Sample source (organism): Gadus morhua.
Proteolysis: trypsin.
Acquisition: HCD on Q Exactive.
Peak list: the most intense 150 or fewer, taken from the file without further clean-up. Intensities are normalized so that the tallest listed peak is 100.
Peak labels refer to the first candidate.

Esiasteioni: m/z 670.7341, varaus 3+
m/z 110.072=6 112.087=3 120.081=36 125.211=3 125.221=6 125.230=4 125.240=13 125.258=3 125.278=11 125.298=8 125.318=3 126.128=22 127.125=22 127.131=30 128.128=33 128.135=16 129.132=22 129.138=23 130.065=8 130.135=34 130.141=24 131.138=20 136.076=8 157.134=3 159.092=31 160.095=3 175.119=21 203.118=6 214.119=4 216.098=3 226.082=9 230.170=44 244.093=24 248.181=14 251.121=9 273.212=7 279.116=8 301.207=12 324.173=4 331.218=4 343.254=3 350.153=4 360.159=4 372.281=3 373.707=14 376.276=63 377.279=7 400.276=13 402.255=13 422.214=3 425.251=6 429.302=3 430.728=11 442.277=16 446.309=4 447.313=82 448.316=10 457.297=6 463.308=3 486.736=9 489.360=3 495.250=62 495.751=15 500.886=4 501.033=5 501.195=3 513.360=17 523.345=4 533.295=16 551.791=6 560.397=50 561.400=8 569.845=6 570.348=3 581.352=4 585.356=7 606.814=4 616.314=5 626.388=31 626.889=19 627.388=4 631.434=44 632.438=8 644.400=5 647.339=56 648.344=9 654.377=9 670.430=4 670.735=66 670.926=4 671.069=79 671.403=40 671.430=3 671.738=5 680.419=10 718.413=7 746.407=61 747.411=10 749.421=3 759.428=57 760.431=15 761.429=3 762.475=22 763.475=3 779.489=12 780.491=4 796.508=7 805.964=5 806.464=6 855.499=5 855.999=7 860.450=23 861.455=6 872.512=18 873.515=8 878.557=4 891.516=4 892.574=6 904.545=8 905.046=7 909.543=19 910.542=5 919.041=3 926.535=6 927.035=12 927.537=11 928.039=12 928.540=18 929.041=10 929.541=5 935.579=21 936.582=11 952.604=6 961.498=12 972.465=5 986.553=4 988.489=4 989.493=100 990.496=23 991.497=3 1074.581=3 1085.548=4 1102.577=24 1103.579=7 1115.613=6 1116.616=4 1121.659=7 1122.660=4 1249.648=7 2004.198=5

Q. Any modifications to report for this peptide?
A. Yes, the peptide is modified: a TMT 6/10/11-plex tag on the N-terminus.

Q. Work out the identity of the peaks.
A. y1 = 175.119, y4 = 442.277, y7 = 796.508, y9 = 952.604, y10^2 = 569.845, y11^2 = 626.388, y13^2 = 749.421, y14^2 = 805.964, y15^2 = 855.499, b1 = 301.207, b2 = 400.276, b3 = 513.360, b4 = 644.400, b5 = 759.428, b6 = 872.512, b8 = 1115.613, y4-NH3 = 425.251, y5-NH3 = 581.352, y6-NH3 = 680.419, y7-NH3 = 779.489, y8-NH3 = 878.557, y9-NH3 = 935.579, y10-NH3 = 1121.659, b15-H2O^2 = 909.543, a1 = 273.212, a2 = 372.281, p^3 = 670.735, LMD internal = 360.159, imm. R-NH3 = 112.087, imm. W = 159.092, cleaved tag = 230.170, tag reporter = 126.128, tag reporter = 127.125, tag reporter = 127.131, tag reporter = 128.128, tag reporter = 128.135, tag reporter = 129.132, tag reporter = 129.138, tag reporter = 130.135, tag reporter = 130.141, tag reporter = 131.138, imm. W isotope = 160.095, y10^2 isotope = 570.348, y11^2 isotope = 626.889, y11^2 2nd isotope = 627.388, p^3 isotope = 671.069, p^3 2nd isotope = 671.403, p^3 3rd isotope = 671.738, b5 isotope = 760.431, b5 2nd isotope = 761.429, y7-NH3 isotope = 780.491, y14^2 isotope = 806.464, y15^2 isotope = 855.999, b6 isotope = 873.515, y9-NH3 isotope = 936.582, b8 isotope = 1116.616, y10-NH3 isotope = 1122.660

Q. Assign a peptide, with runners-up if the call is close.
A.
* (tmt)-AVLMDLWGVVVRPGLR, 0.99
Looks chimeric with: (tmt)-TAMNVNEIFMAIAK(tmt)/3 at m/z 671.04, with y1 = 376.276, b2 = 402.255, y2 = 447.313, b3 = 533.295, y3 = 560.397, y4 = 631.434, b4 = 647.339, b5 = 746.407, y5 = 762.475, b6 = 860.450, b7 = 989.493, b8 = 1102.577, b9 = 1249.648